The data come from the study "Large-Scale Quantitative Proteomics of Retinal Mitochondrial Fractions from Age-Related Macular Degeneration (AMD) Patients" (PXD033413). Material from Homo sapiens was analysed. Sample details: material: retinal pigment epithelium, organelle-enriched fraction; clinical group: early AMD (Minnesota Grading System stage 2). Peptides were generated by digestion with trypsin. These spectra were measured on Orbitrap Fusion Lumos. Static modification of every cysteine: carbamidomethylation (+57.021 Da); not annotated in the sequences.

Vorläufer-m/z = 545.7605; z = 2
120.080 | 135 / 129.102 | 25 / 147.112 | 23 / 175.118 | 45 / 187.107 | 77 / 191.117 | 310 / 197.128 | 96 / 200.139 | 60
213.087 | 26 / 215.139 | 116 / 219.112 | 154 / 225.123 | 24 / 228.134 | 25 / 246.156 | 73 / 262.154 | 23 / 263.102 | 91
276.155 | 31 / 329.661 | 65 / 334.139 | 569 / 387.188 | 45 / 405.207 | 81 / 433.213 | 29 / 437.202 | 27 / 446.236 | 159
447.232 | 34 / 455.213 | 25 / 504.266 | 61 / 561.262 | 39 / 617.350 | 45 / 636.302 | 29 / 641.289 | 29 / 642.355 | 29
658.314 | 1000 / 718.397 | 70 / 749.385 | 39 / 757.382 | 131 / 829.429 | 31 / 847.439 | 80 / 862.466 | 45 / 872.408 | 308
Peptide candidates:
  AFDVPDAEAR	99%
Modified residues: none | Chemical formula: C47H71N13O17 | Explained intensity: 75% | Backbone bonds with an ion: 7 of 9 | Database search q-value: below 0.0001 | Protein match: Chloride channel CLIC-like protein 1 (CLCC1, Q96S66) | Residues: 444-453 | Protein's organism: Homo sapiens | Neutral mass: 1089.506 Da | Residues the ladder does not order: A1-F2, A7-E8
Marked peaks: 120.080 = imm. F, 175.118 = y1+, 191.117 = a2+, 197.128 = internal VP, 213.087 = internal PD, 219.112 = b2+, 246.156 = y2+, 263.102 = internal FD, 329.661 = y6++, 334.139 = b3+, 446.236 = y4+, 561.262 = y5+, 641.289 = y6-NH3+, 658.314 = y6+, 757.382 = y7+, 872.408 = y8+